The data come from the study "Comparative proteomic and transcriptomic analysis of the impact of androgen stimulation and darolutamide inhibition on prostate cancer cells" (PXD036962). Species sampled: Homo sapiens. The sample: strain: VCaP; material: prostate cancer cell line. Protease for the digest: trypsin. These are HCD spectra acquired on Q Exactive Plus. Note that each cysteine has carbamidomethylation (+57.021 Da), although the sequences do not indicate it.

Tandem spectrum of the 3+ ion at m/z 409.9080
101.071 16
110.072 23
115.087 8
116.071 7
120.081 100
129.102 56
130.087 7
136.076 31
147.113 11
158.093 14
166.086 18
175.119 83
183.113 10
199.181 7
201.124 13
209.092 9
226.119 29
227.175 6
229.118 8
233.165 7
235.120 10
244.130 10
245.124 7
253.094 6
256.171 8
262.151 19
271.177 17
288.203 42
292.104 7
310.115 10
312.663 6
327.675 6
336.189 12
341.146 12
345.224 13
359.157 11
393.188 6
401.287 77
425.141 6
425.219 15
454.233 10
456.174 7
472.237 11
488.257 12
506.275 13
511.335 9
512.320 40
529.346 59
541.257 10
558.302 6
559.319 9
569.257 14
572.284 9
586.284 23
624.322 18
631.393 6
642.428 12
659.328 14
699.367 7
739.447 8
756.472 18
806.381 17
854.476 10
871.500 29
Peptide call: LDKDNLQILR 0.99
PTMs: none | Molecular formula: C53H94N16O17 | Calculated mass: 1226.6983 Da | Matched intensity: 49% | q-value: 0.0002 | Protein: N-alpha-acetyltransferase 16, NatA auxiliary subunit (NAA16, Q6N069) | Residues: 109-118 | Organism: Homo sapiens | Residues whose order the peaks leave open: L1-D2
Explained peaks: immonium Q at 101.071 | y1-NH3 at 158.093 | y1 at 175.119 | IL-CO internal at 199.181 | a2 at 201.124 | IL internal at 227.175 | b2 at 229.118 | DK internal at 244.130 | y2-NH3 at 271.177 | y2 at 288.203 | DKD internal at 359.157 | y3 at 401.287 | b4-H2O at 454.233 | b4 at 472.237 | y4-H2O at 511.335 | y4-NH3 at 512.320 | y4 at 529.346 | b5-NH3 at 569.257 | b5 at 586.284 | y5 at 642.428 | b6 at 699.367 | y6-NH3 at 739.447 | y6 at 756.472 | y7-NH3 at 854.476 | y7 at 871.500